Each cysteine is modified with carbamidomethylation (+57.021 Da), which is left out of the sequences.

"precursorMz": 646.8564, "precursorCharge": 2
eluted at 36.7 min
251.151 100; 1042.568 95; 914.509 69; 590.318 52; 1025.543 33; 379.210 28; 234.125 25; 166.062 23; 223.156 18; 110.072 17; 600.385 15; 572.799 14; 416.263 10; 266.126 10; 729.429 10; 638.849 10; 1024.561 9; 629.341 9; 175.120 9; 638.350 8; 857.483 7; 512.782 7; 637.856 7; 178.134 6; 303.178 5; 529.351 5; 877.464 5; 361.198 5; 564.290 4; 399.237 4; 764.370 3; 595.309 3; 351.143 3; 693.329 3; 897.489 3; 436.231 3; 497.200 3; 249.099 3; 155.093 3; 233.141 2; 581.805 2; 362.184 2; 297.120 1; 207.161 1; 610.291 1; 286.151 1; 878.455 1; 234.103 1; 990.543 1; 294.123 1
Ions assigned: {"H immonium": 110.072, "y1": 175.120, "a2": 223.156, "b2-H2O": 233.141, "b2": 251.151, "int. HQ": 266.126, "y2-NH3": 286.151, "y2": 303.178, "b3-H2O": 361.198, "b3-NH3": 362.184, "b3": 379.210, "y3-NH3": 399.237, "y3": 416.263, "b4": 436.231, "y9-H2O²⁺": 512.782, "y4": 529.351, "b5": 564.290, "y10-NH3²⁺": 581.805, "y10²⁺": 590.318, "y5": 600.385, "parent-H2O²⁺": 637.856, "parent-NH3²⁺": 638.350, "parent-NH3²⁺+i": 638.849, "b6": 693.329, "y6": 729.429, "b7": 764.370, "y7": 857.483, "b8": 877.464, "y8-NH3": 897.489, "y8": 914.509, "b9": 990.543, "y9-H2O": 1024.561, "y9-NH3": 1025.543, "y9": 1042.568}
Top candidate: LHQGQEAILQR
Confidence: 99%
Explained intensity: 85%
Cleavages seen: 10 of 10
Protein match: m7GpppX diphosphatase (DCPS, Q96C86)
Organism: Homo sapiens
Neutral mass: 1291.698 Da
Residues whose order the peaks leave open: none

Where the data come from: In terms of species, the sample is from Homo sapiens. The fragments were produced by HCD.